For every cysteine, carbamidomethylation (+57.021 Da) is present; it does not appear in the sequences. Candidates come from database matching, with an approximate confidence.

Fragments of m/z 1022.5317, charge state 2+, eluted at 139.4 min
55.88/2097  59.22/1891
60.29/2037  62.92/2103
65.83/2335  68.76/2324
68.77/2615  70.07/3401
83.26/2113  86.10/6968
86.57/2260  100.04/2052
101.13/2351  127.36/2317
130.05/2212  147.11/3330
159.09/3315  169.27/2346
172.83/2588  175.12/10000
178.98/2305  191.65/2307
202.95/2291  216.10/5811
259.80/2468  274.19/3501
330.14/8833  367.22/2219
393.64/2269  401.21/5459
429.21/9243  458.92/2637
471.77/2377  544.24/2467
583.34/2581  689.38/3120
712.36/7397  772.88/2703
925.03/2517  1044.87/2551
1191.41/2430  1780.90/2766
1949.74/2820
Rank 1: TNNVDTLVQLADAGMNIVR
Confidence: very likely, 90%
Lower-ranked matches: none
Chemical formula: C85H146N26O30S
Theoretical neutral mass: 2043.0419 Da
Error: +3.4 ppm
Bonds covered: 7 of 18
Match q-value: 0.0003
Source protein: Pyruvate kinase (CNAG_01820, J9VX99)
Position in protein: 85-103
Neutral mass: 2043.049 Da
Stretches of unproven order: T1-N2, T6-A13, G14-I17
What each peak is: 175.12: y1; 274.19: y2; 689.38: y6; 216.10: b2; 330.14: b3; 429.21: b4; 544.24: b5; 401.21: a4; 86.10: L/I immonium

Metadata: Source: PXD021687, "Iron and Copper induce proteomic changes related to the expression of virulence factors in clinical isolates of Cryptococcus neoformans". Sample source (organism): Cryptococcus neoformans VNI. Experimental condition: strain: clinical isolate 2807 (VNI); material: cytoplasmic protein extract of yeast cells; medium: minimal medium. Proteolysis was carried out with trypsin. Acquisition instrument: Q Exactive HF.